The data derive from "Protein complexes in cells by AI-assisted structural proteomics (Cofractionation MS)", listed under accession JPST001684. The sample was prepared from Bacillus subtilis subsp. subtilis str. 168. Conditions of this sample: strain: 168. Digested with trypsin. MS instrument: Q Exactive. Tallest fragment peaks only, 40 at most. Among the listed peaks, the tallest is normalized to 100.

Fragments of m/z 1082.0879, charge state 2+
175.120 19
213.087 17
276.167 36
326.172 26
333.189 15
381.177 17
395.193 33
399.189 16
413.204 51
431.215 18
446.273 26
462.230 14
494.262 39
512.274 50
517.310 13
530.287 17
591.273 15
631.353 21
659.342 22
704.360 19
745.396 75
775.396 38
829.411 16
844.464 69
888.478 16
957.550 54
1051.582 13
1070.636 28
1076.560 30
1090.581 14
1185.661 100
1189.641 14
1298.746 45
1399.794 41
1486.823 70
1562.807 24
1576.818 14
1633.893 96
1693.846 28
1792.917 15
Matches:
1. ETLSVFSTIDILVNNAGITR	0.99
Chemical formula: C95H159N25O32
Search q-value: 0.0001
Protein: 3-oxoacyl-[acyl-carrier-protein] reductase FabG (fabG, P51831)
Residues: 75-94
Neutral mass: 2162.161 Da
Labelled peaks:
175.120 y1
276.167 y2
446.273 y4
517.310 y5
631.353 y6
745.396 y7
844.464 y8
957.550 y9
1070.636 y10
1185.661 y11
1298.746 y12
1399.794 y13
1486.823 y14
1633.893 y15
431.215 b4
530.287 b5
213.087 b2-H2O
326.172 b3-H2O
413.204 b4-H2O
512.274 b5-H2O
659.342 b6-H2O